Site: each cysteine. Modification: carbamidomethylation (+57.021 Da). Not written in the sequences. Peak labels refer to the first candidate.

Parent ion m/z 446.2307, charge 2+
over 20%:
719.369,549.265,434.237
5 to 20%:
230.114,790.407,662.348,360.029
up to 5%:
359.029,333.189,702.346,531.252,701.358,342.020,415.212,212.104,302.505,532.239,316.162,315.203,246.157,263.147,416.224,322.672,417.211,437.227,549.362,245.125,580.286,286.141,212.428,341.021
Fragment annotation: 212.104 (b3-H2O), 230.114 (b3), 246.157 (y2), 286.141 (GLD internal), 316.162 (y3-NH3), 322.672 (y6-H2O 2+), 333.189 (y3), 416.224 (y4-H2O), 417.211 (y4-NH3), 434.237 (y4), 437.227 (prec-H2O 2+), 531.252 (y5-H2O), 532.239 (y5-NH3), 549.265 (y5), 662.348 (y6), 701.358 (y7-H2O), 702.346 (y7-NH3), 719.369 (y7), 790.407 (y8)
What it could be:
* TAGLDTSAR: 0.99
Mods: none; Mass error: +1.2 ppm; Cleavages seen: 7 of 8; Source protein: Contactin-2 (CNTN2, Q02246); Neutral mass: 890.447 Da; Order not shown by the fragments: A8-R9

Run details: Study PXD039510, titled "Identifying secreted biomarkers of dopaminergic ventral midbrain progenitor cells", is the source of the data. In terms of species, the sample is from Homo sapiens. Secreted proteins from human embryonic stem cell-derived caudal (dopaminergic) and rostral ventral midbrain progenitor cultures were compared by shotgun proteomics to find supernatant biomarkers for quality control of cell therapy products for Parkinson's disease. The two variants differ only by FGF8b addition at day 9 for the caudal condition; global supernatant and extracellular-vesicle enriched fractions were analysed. Conditions of this sample: method: label-free LC-MS/MS, Q Exactive HF-X. The proteins underwent trypsin digestion. The technique used to fragment the peptides was HCD.